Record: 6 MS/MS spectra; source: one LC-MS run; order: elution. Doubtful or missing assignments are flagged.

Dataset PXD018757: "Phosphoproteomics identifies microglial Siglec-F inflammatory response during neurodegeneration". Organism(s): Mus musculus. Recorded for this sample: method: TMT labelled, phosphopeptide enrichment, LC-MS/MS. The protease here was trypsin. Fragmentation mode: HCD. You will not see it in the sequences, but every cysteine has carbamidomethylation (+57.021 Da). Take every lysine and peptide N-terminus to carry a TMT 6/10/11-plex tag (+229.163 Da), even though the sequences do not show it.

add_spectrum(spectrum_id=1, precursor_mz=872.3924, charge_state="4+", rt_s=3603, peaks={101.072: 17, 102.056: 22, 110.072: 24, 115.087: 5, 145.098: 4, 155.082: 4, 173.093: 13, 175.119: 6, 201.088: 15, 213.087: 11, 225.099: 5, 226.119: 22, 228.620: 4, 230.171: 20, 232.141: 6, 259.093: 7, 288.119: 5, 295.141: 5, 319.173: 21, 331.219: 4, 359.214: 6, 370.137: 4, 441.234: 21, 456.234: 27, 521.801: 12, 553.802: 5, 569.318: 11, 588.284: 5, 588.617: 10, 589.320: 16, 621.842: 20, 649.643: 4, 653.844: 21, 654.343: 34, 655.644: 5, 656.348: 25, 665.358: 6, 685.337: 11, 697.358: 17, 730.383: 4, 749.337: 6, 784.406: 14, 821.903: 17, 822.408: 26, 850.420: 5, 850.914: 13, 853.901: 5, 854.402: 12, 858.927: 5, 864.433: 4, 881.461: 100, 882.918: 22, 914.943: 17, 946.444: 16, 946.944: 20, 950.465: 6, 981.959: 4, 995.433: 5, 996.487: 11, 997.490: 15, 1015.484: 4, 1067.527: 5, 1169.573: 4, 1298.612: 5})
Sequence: EM[Oxidation]QDKAESES[Phospho]DGQAEETADPQSLHSGR (strong) / EM[Oxidation]QDKAES[Phospho]ESDGQAEETADPQSLHSGR (very weak)
Positional isomers that this scan does not fully resolve.
Protein's organism: Mus musculus
Peaks accounted for (first sequence):
881.46	y8+
456.23	y4+
656.35	y6+
110.07	imm(H)
102.06	imm(E)
226.12	internal PQ
319.17	y3+
653.84	b7++
441.23	y8++
230.17	cleaved tag
946.94	b13-H3PO4++ 13C
101.07	imm(Q)
697.36	b8++
589.32	b6++
946.44	b13-H3PO4++
201.09	internal AE
784.41	y7+
173.09	internal TA
685.34	b4-CH4SO+
213.09	internal DP
996.49	y9+
569.32	y5+
259.09	internal EE
232.14	y2+
749.34	b4+
175.12	y1+
359.21	b1+
288.12	internal AES
1067.53	y10+
853.90	b11-H3PO4++
553.80	b5++
225.10	internal HS
995.43	b13++
981.96	b14-H3PO4++
864.43	y8-NH3+
145.10	internal TA-CO
155.08	internal TA-H2O
228.62	y4++
331.22	a1+

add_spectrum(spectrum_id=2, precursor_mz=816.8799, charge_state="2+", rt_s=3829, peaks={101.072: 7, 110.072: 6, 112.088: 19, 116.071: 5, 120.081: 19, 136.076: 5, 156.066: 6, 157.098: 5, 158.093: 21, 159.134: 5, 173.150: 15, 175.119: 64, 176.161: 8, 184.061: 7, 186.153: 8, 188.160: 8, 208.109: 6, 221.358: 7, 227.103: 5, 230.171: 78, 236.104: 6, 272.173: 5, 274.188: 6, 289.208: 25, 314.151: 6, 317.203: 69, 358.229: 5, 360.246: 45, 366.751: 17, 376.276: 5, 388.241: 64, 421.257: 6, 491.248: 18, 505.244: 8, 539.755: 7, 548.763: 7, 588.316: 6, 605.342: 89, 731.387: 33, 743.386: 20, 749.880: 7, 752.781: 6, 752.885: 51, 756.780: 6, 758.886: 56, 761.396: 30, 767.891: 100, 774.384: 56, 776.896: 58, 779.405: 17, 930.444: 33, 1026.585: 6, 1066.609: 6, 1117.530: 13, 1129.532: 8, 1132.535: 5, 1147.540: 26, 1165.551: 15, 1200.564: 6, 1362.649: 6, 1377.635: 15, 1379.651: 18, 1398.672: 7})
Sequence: SAPSSDSS[Phospho]PSFVR (moderate) / SAPSSDS[Phospho]SPSFVR (very weak)
Positional isomers that this scan does not fully resolve.
Protein's organism: Mus musculus
Peaks accounted for (first sequence):
767.89	precursor-H3PO4++
605.34	y5+
230.17	cleaved tag
317.20	b1+
175.12	y1+
388.24	b2+
774.38	b6+
360.25	a2+
930.44	b8-H3PO4+
761.40	y7-H3PO4+
1147.54	y11-H3PO4+
289.21	a1+
158.09	y1-NH3+
112.09	imm(R-NH3)
120.08	imm(F)
274.19	y2+
588.32	y5-NH3+
421.26	y3+

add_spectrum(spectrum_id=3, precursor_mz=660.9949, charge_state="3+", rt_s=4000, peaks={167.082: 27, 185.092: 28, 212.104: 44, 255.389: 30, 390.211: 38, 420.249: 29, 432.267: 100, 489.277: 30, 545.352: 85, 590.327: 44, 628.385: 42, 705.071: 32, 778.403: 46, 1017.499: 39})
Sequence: TTIT[Phospho]TTTSSSTTVGSAR (very weak) / TTITTT[Phospho]TSSSTTVGSAR (very weak) / TTITT[Phospho]TTSSSTTVGSAR (very weak) / TTITTTT[Phospho]SSSTTVGSAR (very weak)
Positional isomers that this scan does not fully resolve.
Peaks accounted for (first sequence):
432.27	b2+
545.35	b3+
778.40	y8+
590.33	y6+
628.39	b4-H3PO4+
390.21	y4+
489.28	y5+

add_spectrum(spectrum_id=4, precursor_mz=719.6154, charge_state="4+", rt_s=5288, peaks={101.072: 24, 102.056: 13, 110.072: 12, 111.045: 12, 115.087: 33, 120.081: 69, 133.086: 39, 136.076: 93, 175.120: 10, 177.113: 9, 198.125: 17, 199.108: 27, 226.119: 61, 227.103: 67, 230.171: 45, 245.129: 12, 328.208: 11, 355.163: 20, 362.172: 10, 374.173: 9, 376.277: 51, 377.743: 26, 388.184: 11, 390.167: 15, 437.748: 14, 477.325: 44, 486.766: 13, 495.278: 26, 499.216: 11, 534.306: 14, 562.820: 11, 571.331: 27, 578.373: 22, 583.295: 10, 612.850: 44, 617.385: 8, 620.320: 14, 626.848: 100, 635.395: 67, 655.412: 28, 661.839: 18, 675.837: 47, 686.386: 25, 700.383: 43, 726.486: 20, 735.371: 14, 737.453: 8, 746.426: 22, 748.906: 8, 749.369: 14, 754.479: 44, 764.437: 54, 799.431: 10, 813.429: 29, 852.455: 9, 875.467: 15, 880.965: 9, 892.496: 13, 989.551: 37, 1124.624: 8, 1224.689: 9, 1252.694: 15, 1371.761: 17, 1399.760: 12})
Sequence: RTVS[Phospho]VPSEGQFPEYPQEGTTK (weak) / RT[Phospho]VSVPSEGQFPEYPQEGTTK (weak)
Positional isomers that this scan does not fully resolve.
Protein's organism: Mus musculus
Peaks accounted for (first sequence):
626.85	b10-H3PO4++
136.08	imm(Y)
120.08	imm(F)
227.10	internal PE
635.40	y4+
226.12	internal PQ
764.44	y5+
376.28	y1+
675.84	b10++
230.17	cleaved tag
754.48	b5-H3PO4+
477.33	y2+
700.38	b11-H3PO4++
989.55	y7+
813.43	b13-H3PO4++
655.41	b4-H3PO4+
199.11	internal PE-CO
495.28	y7++
377.74	b5-H3PO4++
101.07	imm(Q)
746.43	y5-H2O+
578.37	y3+
355.16	internal PQE
198.13	internal PQ-CO
1252.69	b10-H3PO4+
390.17	internal PEY
875.47	y6-NH3+
534.31	b8-H3PO4++
749.37	b11++
735.37	b4-H2O+
437.75	y6-H2O++
892.50	y6+
102.06	imm(E)
486.77	y7-NH3++
1399.76	b11-H3PO4+
245.13	internal FP
562.82	b9-H3PO4++
328.21	b4-H3PO4++
499.22	internal PSEGQ
583.30	b8++
852.46	b5+
374.17	internal FPE
617.39	y4-H2O+
1124.62	b9-H3PO4+
748.91	b12-H3PO4++

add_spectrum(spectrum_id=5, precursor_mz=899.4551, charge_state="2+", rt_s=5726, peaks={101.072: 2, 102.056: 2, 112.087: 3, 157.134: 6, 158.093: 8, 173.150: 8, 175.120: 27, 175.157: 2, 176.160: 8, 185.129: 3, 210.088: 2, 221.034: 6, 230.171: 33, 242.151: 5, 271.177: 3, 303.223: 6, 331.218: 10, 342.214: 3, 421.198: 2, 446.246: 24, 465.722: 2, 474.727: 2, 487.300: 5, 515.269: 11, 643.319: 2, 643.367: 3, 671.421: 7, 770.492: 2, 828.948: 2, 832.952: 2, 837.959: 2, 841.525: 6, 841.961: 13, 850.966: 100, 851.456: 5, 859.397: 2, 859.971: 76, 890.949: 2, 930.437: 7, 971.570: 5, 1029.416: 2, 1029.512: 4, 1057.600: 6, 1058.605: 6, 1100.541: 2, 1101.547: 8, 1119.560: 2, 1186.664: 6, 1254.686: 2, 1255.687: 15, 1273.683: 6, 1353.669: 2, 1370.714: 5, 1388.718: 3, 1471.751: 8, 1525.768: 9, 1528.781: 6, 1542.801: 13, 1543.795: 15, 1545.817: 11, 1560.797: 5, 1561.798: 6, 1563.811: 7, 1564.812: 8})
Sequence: TDS[Phospho]QSEAVAIQAIR (very strong)
Protein's organism: Mus musculus
Peaks accounted for:
230.17	cleaved tag
175.12	y1+
446.25	b2+
515.27	b3-H3PO4+
331.22	b1+
158.09	y1-NH3+
671.42	y6+
930.44	b7-H3PO4+
841.53	y8+
1058.61	y10+ 13C
303.22	a1+
1057.60	y10+
487.30	y4+
242.15	internal AVA
1029.51	b8-H3PO4+
271.18	y2-NH3+
342.21	y3-NH3+
112.09	imm(R-NH3)
1100.54	b9-H3PO4+
859.40	b6-H3PO4+
770.49	y7+
101.07	imm(Q)
102.06	imm(E)
1254.69	y12-H3PO4+

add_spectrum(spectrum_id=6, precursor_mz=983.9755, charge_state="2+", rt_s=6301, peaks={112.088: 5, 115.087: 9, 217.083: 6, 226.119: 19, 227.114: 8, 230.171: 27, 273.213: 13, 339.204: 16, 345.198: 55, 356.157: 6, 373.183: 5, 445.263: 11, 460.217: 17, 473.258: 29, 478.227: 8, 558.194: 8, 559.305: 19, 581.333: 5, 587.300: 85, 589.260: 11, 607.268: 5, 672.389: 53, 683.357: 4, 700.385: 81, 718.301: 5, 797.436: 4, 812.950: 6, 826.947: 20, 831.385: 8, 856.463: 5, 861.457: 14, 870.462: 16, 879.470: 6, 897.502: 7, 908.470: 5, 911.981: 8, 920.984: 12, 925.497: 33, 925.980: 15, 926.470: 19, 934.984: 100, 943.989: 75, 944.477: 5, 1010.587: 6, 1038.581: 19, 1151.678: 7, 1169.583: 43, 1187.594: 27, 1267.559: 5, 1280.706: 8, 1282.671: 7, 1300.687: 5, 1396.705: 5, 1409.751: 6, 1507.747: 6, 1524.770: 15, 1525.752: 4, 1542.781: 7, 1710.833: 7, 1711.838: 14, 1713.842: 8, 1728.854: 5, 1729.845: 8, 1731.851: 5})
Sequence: DQNLPQILEESRS[Phospho]E (very strong)
Protein's organism: Mus musculus
Peaks accounted for:
934.98	precursor-H3PO4++
587.30	b3+
700.39	b4+
345.20	b1+
672.39	a4+
1169.58	y10-H3PO4+
925.50	b6+
473.26	b2+
230.17	cleaved tag
826.95	b12++
559.31	a3+
226.12	internal PQ
1038.58	b7+
460.22	y4-H3PO4+
339.20	internal LPQ
1524.77	y13-H3PO4+
861.46	b13-H3PO4++
589.26	y5-H3PO4+
445.26	a2+
1280.71	b9+
831.39	y7-H3PO4+
558.19	y4+
897.50	a6+
1282.67	y11-H3PO4+
1409.75	b10+
1010.59	a7+
217.08	y2-H3PO4+
908.47	b6-NH3+
944.48	y8-H3PO4+
1396.71	y12-H3PO4+
1267.56	y10+
373.18	y3-H3PO4+
112.09	imm(R-NH3)
581.33	internal PQILE
718.30	y6-H3PO4+
797.44	b5+
683.36	b4-NH3+